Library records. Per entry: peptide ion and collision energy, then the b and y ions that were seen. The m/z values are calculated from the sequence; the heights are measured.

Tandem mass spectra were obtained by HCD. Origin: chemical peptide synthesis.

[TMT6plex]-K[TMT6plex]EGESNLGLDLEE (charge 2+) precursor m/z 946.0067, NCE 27
277.103	3 y2;
390.187	2 y3;
505.214	1 y4;
552.308	7 b6++;
587.428	3 b1;
608.851	13 b7++;
637.361	18 b8++;
675.320	1 y6;
693.903	21 b9++;
716.471	2 b2;
751.417	100 b10++;
788.404	1 y7;
807.959	31 b11++;
872.480	42 b12++;
902.535	3 b4;
989.567	1 b5;
1103.610	3 b6;
1216.694	3 b7;
1273.715	2 b8;
1386.799	2 b9;
1501.826	1 b10

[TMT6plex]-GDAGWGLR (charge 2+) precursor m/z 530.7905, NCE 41
175.119	82 y1;
287.192	6 b1;
288.203	5 y2;
345.224	8 y3;
402.219	54 b2;
473.256	19 b3;
530.277	69 b4;
531.304	53 y4;
588.325	10 y5;
659.362	100 y6;
716.357	25 b5;
773.378	74 b6;
774.389	25 y7

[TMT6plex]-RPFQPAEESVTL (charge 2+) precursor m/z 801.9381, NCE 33
132.102	3 y1;
233.150	32 y2;
332.218	1 y3;
386.271	10 b1;
463.774	5 b6++;
528.295	21 b7++;
592.817	47 b8++;
630.393	2 b3;
636.333	100 b9++;
685.867	55 b10++;
736.391	42 b11++;
758.451	14 b4;
845.425	3 y8;
926.541	3 b6;
1055.583	6 b7;
1184.626	6 b8;
1271.658	12 b9;
1370.727	10 b10

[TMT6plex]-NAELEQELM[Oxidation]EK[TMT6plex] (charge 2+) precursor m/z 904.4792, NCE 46
344.213	75 b1;
376.276	28 y1;
415.250	47 b2;
505.318	18 y2;
544.293	100 b3;
657.377	34 b4;
786.419	38 b5;
914.478	23 b6;
1043.521	13 b7;
1156.605	3 b8

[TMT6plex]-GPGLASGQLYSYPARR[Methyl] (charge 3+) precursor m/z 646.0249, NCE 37
189.135	100 y1;
257.166	39 y4++;
287.192	31 b1;
338.698	17 y5++;
441.266	27 b3;
463.746	17 y7++;
513.326	29 y4;
520.288	7 y8++;
554.350	58 b4;
625.387	59 b5;
676.389	8 y5;
712.419	25 b6;
748.404	11 y13++;
763.421	27 y6;
769.441	27 b7;
825.442	4 y15++;
874.470	25 b15++;
897.499	50 b8;
926.484	8 y7;
1010.583	20 b9

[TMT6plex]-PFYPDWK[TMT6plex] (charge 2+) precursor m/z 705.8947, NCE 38
327.223	3 b1;
376.276	30 y1;
387.721	1 y4++;
474.291	60 b2;
562.355	100 y2;
637.355	43 b3;
677.382	6 y3;
734.407	1 b4;
774.435	67 y4;
849.434	30 b5;
937.498	11 y5;
1035.514	2 b6;
1084.567	3 y6